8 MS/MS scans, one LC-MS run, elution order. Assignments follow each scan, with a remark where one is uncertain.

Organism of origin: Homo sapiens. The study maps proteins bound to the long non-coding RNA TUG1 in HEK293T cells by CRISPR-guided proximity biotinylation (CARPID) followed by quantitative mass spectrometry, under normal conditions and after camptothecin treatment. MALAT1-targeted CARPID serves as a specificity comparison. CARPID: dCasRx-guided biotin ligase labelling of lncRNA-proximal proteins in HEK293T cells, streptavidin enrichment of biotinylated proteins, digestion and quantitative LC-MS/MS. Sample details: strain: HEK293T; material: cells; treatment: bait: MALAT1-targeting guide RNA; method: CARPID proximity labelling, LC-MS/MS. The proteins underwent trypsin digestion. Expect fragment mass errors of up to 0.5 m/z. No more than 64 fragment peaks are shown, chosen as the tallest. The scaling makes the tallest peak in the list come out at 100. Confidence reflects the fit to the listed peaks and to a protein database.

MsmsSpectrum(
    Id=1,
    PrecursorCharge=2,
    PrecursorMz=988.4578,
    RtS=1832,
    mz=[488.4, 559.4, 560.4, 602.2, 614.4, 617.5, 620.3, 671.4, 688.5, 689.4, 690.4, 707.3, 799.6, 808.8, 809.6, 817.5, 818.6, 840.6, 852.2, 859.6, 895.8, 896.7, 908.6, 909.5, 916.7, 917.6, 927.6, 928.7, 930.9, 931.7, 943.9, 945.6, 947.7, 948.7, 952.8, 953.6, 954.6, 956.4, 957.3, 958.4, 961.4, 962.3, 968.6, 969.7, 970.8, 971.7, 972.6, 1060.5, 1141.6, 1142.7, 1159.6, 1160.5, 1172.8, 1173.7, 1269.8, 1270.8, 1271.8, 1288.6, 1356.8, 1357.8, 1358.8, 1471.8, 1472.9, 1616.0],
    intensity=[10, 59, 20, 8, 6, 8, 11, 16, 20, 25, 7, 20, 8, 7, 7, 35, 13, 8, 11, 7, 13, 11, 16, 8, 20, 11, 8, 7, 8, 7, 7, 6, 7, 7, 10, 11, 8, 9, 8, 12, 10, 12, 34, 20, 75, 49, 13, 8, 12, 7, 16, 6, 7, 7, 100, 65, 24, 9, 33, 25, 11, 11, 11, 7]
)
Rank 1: N(deam)GTSGSDSPGQAVEAEEIVK (confidence 90%)
Peak assignments:
ion	m/z
y(4)	488.4
y(5)	617.5
b(7)	620.3
y(6)-NH3	671.4
y(6)	688.5
b(8)-H2O	689.4
b(8)	707.3
y(16) 2+	808.8
y(7)	817.5
y(7) iso1	818.6
y(17) 2+	852.2
y(8)	916.7
y(8) iso1	917.6
b(12)	1060.5
b(13)-H2O	1141.6
b(13)-H2O iso1	1142.7
b(13)	1159.6
b(13) iso1	1160.5
y(11)	1172.8
y(12)	1269.8
y(12) iso1	1270.8
b(14)	1288.6
y(13)	1356.8
y(13) iso1	1357.8
y(14)	1471.8
y(14) iso1	1472.9
y(16)	1616.0

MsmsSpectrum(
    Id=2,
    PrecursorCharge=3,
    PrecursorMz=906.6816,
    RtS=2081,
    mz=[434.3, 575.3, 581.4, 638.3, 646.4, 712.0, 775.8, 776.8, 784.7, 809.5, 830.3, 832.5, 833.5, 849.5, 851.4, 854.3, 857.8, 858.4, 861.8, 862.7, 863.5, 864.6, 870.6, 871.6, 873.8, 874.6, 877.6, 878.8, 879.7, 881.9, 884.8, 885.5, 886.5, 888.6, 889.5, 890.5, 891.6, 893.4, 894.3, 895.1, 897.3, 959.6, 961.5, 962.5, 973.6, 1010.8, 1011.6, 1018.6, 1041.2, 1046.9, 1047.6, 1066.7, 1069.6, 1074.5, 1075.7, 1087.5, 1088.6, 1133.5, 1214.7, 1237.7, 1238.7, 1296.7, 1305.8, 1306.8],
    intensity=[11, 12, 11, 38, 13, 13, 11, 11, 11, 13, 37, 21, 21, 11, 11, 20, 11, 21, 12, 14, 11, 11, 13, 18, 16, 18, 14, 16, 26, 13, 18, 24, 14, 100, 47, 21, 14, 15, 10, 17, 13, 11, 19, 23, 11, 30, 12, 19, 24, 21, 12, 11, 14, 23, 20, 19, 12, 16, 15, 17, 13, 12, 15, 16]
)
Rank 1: GAYGGGYGGYDDYN(deam)GYNDGYGFGSDR (confidence 75%); or GAYGGGYGGYDDYNGYN(deam)DGYGFGSDR (confidence 10%)
Same sequence; the site is what is uncertain.
Peak assignments, taking the likeliest candidate:
ion	m/z
y(4)	434.3
y(5)	581.4
y(6)	638.3
y(13) 2+	712.0
y(8)	858.4
b(10)-H2O	885.5
b(10)-H2O iso1	886.5
b(19) 2+	959.6
y(9)	973.6
y(18) 2+ or b(11)	1018.6
b(20) 2+	1041.2
y(19) 2+	1046.9
b(21) 2+	1069.6
y(10)	1087.5
y(10) iso1	1088.6
b(12)	1133.5
b(13)	1296.7

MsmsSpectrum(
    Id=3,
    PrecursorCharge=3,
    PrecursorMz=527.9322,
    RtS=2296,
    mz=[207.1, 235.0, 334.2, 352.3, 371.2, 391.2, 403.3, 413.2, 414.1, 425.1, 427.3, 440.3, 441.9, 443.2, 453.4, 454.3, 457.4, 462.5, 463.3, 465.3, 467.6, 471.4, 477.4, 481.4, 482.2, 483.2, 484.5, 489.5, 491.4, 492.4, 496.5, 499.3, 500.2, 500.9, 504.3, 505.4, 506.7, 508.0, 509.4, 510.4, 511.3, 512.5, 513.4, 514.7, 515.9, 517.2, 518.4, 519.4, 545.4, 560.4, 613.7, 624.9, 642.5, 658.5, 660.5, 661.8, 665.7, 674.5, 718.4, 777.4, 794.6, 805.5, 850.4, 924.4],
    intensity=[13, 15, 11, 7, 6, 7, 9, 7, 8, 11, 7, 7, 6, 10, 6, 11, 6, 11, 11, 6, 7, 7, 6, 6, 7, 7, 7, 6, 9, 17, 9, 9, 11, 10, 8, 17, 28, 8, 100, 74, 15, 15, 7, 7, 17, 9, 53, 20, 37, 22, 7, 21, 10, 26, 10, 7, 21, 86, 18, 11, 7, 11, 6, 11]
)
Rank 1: AYVEANQ(deam)M(ox)LGDLIK (confidence 70%); or AYVEAN(deam)QM(ox)LGDLIK (confidence 25%)
Same sequence; the site is what is uncertain.
Peak assignments, taking the likeliest candidate:
ion	m/z
a(2)	207.1
b(2)	235.0
b(3)	334.2
y(7) 2+	403.3
y(4)-NH3	471.4
y(9)-H2O 2+	515.9
y(5)	545.4
y(10) 2+	560.4
y(11) 2+	624.9
y(6)	658.5
y(12) 2+	674.5
b(13) 2+	718.4
b(7)	777.4
y(7)	805.5
b(8)	924.4

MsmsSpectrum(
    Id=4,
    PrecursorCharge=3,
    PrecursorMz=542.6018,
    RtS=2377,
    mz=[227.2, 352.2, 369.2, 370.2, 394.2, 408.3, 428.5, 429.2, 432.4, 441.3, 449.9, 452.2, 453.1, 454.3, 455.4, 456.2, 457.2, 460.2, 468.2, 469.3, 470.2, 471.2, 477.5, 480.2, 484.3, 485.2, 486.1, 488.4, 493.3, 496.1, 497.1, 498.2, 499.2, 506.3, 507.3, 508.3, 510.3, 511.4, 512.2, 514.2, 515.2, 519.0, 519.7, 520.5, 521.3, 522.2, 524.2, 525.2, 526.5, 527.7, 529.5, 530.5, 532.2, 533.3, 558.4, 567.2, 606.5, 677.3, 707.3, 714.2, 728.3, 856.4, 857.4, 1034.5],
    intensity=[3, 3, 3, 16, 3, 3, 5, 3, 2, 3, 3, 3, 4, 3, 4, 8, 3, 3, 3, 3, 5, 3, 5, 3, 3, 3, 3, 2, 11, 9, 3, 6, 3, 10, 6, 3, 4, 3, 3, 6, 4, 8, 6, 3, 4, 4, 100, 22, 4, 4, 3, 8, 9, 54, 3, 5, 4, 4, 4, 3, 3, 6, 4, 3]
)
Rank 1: VVSEDFLQ(deam)DVSASTK (confidence 70%)
Peak assignments:
ion	m/z
y(5)	493.3
b(5)	530.5
y(11) 2+	606.5
b(6)	677.3
y(7)	707.3
b(9)	1034.5

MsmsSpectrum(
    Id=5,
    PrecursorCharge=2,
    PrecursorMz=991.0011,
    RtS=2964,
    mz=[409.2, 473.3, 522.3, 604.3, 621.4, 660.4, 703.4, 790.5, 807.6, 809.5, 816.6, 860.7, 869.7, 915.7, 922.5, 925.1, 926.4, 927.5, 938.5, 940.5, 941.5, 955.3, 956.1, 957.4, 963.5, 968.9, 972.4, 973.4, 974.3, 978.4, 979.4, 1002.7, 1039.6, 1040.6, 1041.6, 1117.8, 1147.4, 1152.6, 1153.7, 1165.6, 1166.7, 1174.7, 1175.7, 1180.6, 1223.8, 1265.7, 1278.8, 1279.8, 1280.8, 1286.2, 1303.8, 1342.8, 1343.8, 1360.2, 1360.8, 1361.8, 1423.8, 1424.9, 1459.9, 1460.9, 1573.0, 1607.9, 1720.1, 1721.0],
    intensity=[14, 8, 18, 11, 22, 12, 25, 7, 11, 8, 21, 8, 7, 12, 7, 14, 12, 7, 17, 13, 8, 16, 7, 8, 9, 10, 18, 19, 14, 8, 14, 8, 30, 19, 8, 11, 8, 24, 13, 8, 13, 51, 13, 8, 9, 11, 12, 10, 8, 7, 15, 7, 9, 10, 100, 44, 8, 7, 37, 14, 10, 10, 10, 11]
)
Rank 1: NM(ox)FLVGEGDSVITQ(deam)VLNK (confidence 95%)
Peak assignments:
ion	m/z
b(3)	409.2
y(4)	473.3
b(4)	522.3
b(5)-NH3	604.3
b(5)	621.4
b(6)-H2O	660.4
y(6)	703.4
b(7)-NH3	790.5
b(7)	807.6
y(7)	816.6
y(16) 2+	860.7
y(8)	915.7
b(9)	979.4
y(9)	1002.7
y(10)	1117.8
b(11)-H2O	1147.4
b(11)	1165.6
y(11)	1174.7
y(11) iso1	1175.7
b(12)	1278.8
b(12) iso1	1279.8
y(12)	1303.8
y(13)-H2O	1342.8
y(13)	1360.8
y(13) iso1	1361.8
y(14)	1459.9
y(14) iso1	1460.9
y(15)	1573.0
b(15)	1607.9
y(16)	1720.1
y(16) iso1	1721.0

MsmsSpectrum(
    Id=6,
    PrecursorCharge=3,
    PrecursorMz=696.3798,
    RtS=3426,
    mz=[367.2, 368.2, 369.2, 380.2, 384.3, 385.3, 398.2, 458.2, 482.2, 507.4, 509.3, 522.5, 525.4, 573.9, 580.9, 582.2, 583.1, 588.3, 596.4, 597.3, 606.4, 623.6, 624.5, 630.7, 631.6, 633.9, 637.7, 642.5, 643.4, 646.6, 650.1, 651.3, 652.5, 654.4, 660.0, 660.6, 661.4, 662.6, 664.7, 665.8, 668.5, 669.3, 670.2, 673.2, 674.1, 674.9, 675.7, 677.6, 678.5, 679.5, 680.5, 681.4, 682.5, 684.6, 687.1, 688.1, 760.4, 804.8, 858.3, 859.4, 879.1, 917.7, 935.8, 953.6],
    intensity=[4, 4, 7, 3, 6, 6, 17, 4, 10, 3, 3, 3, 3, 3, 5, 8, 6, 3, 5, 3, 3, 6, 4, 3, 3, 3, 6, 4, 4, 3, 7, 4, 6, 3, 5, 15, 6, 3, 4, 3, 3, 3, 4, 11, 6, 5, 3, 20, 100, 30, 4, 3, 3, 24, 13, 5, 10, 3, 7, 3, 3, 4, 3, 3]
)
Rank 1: ASTIVSALVAAEDVSDNIIAK (confidence 50%)
Peak assignments:
ion	m/z
y(13) 2+ or y(6)	673.2
y(7)	760.4

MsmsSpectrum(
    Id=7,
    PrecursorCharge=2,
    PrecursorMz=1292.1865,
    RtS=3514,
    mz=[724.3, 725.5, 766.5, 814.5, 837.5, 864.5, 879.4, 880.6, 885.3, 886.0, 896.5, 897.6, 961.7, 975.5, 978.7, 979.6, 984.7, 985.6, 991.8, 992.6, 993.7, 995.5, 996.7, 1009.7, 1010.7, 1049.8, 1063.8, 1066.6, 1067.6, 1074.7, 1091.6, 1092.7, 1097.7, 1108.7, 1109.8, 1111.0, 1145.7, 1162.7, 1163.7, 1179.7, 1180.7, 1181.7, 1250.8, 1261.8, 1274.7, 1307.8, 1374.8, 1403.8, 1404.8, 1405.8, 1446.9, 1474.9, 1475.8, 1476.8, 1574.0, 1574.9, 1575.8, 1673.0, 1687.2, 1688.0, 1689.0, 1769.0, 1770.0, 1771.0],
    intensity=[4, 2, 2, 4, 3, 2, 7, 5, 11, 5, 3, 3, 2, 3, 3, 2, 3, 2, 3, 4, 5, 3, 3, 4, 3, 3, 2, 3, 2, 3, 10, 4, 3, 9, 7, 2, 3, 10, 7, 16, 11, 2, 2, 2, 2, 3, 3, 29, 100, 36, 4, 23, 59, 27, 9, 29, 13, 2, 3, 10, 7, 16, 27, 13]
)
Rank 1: INNVIDNLIVAPGTFEVQ(deam)IEEVR (confidence 80%)
Peak assignments:
ion	m/z
b(7)-NH3	766.5
b(8)-NH3	879.4
b(8)	896.5
y(8)-H2O	984.7
b(9)-H2O	991.8
b(9)-NH3	992.6
b(9)	1009.7
b(9) iso1	1010.7
b(10)-NH3	1091.6
b(10)-NH3 iso1	1092.7
b(10)	1108.7
b(10) iso1	1109.8
b(11)-NH3	1162.7
b(11)-NH3 iso1	1163.7
b(11)	1179.7
b(11) iso1	1180.7
y(10)	1250.8
y(11)	1307.8
y(12)	1404.8
y(12) iso1	1405.8
y(13)	1475.8
y(13) iso1	1476.8
y(14)	1574.9
y(14) iso1	1575.8
y(15)	1688.0
y(15) iso1	1689.0

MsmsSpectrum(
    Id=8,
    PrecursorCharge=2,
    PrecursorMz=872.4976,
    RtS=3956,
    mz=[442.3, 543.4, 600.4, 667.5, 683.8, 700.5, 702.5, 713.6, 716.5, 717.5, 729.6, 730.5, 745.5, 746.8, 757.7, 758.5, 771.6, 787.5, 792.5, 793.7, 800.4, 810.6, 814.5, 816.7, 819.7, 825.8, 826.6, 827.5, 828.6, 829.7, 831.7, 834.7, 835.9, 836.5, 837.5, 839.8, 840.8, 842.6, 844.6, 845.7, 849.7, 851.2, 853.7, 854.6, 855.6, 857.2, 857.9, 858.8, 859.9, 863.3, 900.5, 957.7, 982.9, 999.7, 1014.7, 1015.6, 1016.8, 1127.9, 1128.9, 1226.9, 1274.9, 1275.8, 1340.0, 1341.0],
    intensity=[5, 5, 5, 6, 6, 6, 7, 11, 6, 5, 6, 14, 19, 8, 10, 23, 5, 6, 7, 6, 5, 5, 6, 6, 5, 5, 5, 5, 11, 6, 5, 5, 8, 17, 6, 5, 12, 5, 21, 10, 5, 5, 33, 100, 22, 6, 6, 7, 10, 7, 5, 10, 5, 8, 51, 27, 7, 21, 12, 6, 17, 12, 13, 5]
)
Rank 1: LQ(deam)NIFLGLVNIIEEK (confidence 60%); or LQN(deam)IFLGLVNIIEEK (confidence 35%)
Same sequence; the site is what is uncertain.
Peak assignments, taking the likeliest candidate:
ion	m/z
a(4)	442.3
b(5)-NH3	600.4
a(6)	702.5
b(6)-NH3	713.6
b(6)	730.5
y(6)	745.5
b(7)	787.5
y(7)-NH3	827.5
y(7)	844.6
y(7) iso1	845.7
b(8)	900.5
y(8)	957.7
b(9)	999.7
y(9)	1014.7
y(9) iso1	1015.6
y(10)	1127.9
y(10) iso1	1128.9
b(11)	1226.9
y(11)	1274.9
y(11) iso1	1275.8
b(12)	1340.0
b(12) iso1	1341.0